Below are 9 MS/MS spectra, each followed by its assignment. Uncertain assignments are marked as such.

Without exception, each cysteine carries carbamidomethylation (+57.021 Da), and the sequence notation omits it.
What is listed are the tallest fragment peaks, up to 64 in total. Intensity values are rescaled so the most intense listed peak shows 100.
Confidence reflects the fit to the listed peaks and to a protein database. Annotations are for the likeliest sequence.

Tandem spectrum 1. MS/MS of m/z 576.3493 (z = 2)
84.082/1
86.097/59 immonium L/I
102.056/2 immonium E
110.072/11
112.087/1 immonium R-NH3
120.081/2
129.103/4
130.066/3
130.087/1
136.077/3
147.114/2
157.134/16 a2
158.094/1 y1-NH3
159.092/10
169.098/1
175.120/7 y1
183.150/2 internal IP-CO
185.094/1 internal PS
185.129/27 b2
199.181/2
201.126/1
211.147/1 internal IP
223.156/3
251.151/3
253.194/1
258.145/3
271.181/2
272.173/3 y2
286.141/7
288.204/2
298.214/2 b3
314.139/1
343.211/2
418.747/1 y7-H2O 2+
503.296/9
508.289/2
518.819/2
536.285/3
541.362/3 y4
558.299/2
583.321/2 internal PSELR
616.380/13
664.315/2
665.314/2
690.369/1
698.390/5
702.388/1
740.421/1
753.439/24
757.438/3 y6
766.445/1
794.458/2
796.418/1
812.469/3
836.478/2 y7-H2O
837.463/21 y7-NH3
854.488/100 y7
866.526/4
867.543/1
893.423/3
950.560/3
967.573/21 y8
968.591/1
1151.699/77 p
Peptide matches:
1) AIIPSELRPR (75%)
2) ALLPGGGGVAALR (20%)
More than one peptide fits the precursor and some of the fragments.
Measured neutral mass: 1150.684 Da

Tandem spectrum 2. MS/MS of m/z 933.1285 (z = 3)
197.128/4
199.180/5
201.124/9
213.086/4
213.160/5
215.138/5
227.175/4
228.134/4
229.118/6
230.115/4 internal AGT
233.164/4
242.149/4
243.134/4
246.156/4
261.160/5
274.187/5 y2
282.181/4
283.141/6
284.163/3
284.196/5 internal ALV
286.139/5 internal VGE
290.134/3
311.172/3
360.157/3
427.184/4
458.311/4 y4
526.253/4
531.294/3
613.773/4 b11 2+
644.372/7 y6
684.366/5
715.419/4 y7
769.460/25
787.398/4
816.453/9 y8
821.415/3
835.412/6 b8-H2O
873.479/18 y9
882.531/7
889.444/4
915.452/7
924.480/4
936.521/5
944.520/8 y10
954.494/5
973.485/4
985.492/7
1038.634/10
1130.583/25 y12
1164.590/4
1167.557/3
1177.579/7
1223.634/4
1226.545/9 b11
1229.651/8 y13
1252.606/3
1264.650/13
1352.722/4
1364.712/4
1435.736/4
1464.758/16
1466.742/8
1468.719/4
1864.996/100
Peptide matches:
1) GVHEMLSVEEDIEVVGEAGTAADALVR at M+1 (90%)
Chemical formula: C118H194N32O44S
Source protein: Transcriptional regulatory protein DevR (DosR) (devR3, A0ABY3Z3P4)
Residues: 27-53
Organism: Streptomyces rimosus
Measured neutral mass: 2796.364 Da (M+1 peak)

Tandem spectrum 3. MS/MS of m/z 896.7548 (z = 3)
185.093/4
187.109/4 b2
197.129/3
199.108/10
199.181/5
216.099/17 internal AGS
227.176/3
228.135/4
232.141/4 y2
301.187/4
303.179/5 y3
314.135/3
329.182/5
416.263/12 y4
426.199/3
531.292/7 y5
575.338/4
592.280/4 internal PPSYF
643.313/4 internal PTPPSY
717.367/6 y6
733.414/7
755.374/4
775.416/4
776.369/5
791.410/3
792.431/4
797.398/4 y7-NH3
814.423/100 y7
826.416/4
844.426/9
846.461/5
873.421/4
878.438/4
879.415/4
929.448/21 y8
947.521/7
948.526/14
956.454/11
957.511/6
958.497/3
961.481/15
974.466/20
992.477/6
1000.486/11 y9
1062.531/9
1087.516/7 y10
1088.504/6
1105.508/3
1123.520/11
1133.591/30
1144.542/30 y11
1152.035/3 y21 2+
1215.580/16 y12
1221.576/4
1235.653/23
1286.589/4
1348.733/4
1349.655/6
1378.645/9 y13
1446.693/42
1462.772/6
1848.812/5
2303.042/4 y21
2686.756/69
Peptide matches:
1) SVPTPPSYFTTMYAGSADPWDLAGR at M+1 (99%)
Chemical formula: C122H175N29O38S
Source protein: Trans-aconitate 2-methyltransferase (tam1, A0ABY3YT96)
Residues: 13-37
Organism: Streptomyces rimosus
Measured neutral mass: 2687.243 Da (M+1 peak)

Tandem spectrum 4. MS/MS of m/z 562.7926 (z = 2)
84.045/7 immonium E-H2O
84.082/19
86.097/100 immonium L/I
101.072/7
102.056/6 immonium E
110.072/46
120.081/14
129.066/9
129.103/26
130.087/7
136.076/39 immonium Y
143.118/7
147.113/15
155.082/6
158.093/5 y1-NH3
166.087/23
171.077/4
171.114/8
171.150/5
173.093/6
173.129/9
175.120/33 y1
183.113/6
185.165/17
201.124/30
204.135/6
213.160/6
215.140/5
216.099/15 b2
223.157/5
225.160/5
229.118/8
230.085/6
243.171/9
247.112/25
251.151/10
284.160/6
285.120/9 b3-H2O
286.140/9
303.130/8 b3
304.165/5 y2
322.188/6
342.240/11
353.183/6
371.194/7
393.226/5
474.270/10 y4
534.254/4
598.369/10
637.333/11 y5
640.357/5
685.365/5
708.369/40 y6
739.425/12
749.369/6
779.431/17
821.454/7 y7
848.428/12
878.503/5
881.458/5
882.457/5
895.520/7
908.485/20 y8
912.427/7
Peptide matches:
1) TNSIAYGLER at M+1 (99%)
Chemical formula: C48H78N14O17
Source protein: Cytochrome P450 165B3 (SRIMR7_06590, A0ABY3YVX7)
Residues: 390-399
Organism: Streptomyces rimosus
Measured neutral mass: 1123.571 Da (M+1 peak)

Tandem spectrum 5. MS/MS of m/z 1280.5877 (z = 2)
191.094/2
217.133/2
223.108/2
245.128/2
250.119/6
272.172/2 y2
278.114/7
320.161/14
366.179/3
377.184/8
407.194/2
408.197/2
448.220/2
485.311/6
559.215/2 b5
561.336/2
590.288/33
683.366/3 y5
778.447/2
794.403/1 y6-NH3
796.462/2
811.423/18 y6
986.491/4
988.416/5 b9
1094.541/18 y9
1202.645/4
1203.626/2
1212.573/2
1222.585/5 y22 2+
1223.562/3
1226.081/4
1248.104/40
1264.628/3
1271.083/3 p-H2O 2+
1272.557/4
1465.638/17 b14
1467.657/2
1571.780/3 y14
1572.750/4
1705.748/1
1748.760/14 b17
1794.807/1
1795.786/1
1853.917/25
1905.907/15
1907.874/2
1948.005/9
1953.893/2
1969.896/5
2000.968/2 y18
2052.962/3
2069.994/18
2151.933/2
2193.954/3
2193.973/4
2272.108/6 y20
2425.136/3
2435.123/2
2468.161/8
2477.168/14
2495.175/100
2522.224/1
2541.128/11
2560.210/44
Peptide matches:
1) DGDRDNPFAPPPADAPDQPWQPR at M+1 (90%)
Chemical formula: C112H159N33O37
Source protein: Integral membrane protein (SRIMR7_15435, A0ABY3YZU1)
Residues: 105-127
Organism: Streptomyces rimosus
Measured neutral mass: 2559.161 Da (M+1 peak)

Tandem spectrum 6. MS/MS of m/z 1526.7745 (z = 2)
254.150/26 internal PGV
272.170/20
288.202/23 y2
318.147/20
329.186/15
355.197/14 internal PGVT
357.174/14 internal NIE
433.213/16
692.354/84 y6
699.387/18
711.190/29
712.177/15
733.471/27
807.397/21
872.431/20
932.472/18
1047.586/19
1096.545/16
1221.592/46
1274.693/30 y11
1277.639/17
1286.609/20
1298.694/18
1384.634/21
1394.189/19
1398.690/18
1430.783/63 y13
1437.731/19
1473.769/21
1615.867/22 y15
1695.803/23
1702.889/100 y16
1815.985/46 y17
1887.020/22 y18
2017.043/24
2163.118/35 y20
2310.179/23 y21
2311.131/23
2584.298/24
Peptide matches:
1) TN[Deamidated]PGVTATFFEALSNAGVNIELISTSEIR (75%)
2) TNPGVTATFFEALSNAGVNIELISTSEIR at M+1 (10%)
The 1 Da shift has two readings: isotope or deamidation.
Source protein: Aspartokinase (ask1, A0ABY3Z3I3)
Residues: 357-385
Organism: Streptomyces rimosus
Measured neutral mass: 3051.534 Da

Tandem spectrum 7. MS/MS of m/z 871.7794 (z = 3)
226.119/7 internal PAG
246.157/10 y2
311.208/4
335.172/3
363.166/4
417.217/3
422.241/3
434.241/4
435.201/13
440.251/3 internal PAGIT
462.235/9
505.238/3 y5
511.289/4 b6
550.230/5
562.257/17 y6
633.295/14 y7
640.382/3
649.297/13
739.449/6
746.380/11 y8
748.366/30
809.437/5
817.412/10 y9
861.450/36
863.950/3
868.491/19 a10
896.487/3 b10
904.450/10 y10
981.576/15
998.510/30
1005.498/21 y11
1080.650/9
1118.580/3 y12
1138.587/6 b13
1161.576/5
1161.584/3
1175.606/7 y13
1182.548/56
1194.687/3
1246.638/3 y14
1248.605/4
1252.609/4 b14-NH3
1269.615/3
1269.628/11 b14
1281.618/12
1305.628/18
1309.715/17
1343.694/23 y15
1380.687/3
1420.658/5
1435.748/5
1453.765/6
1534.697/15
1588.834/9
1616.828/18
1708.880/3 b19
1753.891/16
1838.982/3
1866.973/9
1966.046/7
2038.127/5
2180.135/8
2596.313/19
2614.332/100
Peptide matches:
1) ASGPVVSNALGANMPAGITSALAGGSDAR at M+1 (99%)
Chemical formula: C108H182N34O39S
Source protein: Lipid II isoglutaminyl synthase (glutamine-hydrolyzing) subunit MurT (murT, A0ABY3ZEP3)
Residues: 81-109
Organism: Streptomyces rimosus
Measured neutral mass: 2612.316 Da (M+1 peak)

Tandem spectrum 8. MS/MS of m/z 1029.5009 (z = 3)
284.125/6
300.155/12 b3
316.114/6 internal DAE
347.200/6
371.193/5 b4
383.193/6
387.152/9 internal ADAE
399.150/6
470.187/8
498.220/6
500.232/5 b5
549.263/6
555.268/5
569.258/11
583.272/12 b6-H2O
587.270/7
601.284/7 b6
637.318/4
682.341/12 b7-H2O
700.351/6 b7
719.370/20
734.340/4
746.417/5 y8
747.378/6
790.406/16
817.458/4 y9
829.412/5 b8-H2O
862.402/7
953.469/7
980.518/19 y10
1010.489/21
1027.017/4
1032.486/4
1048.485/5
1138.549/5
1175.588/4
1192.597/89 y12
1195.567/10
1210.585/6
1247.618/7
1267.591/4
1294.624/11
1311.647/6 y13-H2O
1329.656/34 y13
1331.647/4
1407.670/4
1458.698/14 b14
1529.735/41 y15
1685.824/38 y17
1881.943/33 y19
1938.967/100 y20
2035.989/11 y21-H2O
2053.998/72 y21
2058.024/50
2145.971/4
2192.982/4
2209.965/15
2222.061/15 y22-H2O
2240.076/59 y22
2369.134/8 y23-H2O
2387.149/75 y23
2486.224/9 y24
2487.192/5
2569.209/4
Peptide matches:
1) IADAETVFWN[Deamidated]GPVGVAEHPDYAGGTTAIAR (98%)
Chemical formula: C138H204N36O45
Source protein: Phosphoglycerate kinase (pgk, A0ABY3ZB14)
Residues: 317-346
Organism: Streptomyces rimosus
Measured neutral mass: 3085.481 Da

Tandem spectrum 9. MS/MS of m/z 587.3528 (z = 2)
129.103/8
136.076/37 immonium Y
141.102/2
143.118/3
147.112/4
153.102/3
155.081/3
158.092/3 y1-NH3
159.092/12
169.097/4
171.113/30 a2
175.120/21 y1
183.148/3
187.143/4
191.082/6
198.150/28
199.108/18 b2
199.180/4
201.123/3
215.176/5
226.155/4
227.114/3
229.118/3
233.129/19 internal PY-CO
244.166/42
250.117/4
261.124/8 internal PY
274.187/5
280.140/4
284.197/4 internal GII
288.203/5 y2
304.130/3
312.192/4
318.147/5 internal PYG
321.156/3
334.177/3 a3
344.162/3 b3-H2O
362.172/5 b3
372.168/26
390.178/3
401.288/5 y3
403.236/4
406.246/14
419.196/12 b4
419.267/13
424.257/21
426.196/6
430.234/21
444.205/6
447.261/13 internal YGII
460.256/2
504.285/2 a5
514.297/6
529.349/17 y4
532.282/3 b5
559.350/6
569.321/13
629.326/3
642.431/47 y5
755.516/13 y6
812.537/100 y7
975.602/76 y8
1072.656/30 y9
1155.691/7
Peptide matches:
1) TPYGIIQLLR (99%)
Chemical formula: C55H92N14O14
Source protein: Bifunctional protein FolD (folD, A0ABY3YZT5)
Residues: 141-150
Organism: Streptomyces rimosus
Measured neutral mass: 1172.691 Da

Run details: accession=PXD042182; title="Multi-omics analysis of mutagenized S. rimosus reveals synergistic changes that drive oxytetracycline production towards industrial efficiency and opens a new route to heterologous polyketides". Species: Streptomyces rimosus subsp. rimosus. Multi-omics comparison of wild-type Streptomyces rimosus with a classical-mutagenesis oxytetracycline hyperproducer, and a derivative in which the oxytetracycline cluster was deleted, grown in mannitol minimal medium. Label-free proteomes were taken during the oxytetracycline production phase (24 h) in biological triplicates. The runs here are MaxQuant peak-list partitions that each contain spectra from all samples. Protein cleavage by trypsin. The instrument used was Q Exactive HF. Where isotope peaks gave a fragment's charge, it was converted to its singly charged m/z.